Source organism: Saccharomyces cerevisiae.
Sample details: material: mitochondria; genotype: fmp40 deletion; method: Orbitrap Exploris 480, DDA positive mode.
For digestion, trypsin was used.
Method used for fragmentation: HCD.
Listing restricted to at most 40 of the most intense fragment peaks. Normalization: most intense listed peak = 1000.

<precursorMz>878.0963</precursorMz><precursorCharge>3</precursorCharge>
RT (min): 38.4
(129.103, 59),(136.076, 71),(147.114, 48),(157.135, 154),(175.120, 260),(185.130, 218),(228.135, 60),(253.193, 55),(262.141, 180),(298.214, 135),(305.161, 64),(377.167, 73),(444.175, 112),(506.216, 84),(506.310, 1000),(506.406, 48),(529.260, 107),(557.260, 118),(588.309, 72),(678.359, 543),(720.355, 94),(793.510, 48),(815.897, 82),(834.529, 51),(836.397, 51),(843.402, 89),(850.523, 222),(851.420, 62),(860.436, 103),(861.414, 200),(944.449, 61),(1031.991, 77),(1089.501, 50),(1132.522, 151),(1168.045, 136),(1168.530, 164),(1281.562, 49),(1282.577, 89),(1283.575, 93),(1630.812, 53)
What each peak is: [(147.114, "y1+ +K"), (262.141, "y2+ +D"), (377.167, "y3+ +N(deam)"), (506.216, "y4+ +E"), (720.355, "y6+ +TI"), (1630.812, "y14+"), (815.897, "y14++"), (851.420, "y15++ +A"), (944.449, "y17++ +GE"), (1132.522, "y21++"), (1168.045, "y22++ +A"), (185.130, "b2+ +LA"), (298.214, "b3+ +I"), (129.103, "y1-H2O+"), (157.135, "a2+")]
Suggested sequence: LAIASDSSGEAPEVNRDSITIEN(deam)DK, 90%
Formula: C108H178N30O46 | Calculated monoisotopic mass: 2631.2511 Da | Precursor mass error: +6.0 ppm | Explained intensity: 29% | Backbone bonds with an ion: 11 of 24 | Taxon: Saccharomyces cerevisiae | Stretches of unproven order: L1-A2, S5-S8, G9-E10, P12-I19, T20-I21